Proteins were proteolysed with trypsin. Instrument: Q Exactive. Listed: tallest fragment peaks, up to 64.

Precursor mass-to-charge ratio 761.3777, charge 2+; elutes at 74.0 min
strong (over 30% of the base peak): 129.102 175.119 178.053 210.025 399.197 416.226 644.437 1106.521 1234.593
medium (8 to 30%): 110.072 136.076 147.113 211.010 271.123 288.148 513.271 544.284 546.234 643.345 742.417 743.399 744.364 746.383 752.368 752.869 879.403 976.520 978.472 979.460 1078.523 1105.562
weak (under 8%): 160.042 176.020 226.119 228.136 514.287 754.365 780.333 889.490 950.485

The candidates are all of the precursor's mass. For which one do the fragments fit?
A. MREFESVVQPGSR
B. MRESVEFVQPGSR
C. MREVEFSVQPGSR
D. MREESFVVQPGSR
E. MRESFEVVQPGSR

D, namely MREESFVVQPGSR. b and y ions matched: 12 for A, 10 for B, 10 for C, 14 for D and 12 for E.

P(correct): 99%
Interpreted peaks: 175.12 [y1] | 416.23 [y4] | 544.28 [y5] | 643.35 [y6] | 742.42 [y7] | 889.49 [y8] | 976.52 [y9] | 1105.56 [y10] | 288.15 [b2] | 546.23 [b4] | 780.33 [b6] | 879.40 [b7] | 978.47 [b8] | 1106.52 [b9] | 399.20 [y4-NH3] | 271.12 [b2-NH3] | 752.37 [precursor-H2O 2+] | 752.87 [precursor-NH3 2+] | 226.12 [internal QP] | 228.14 [internal VQ]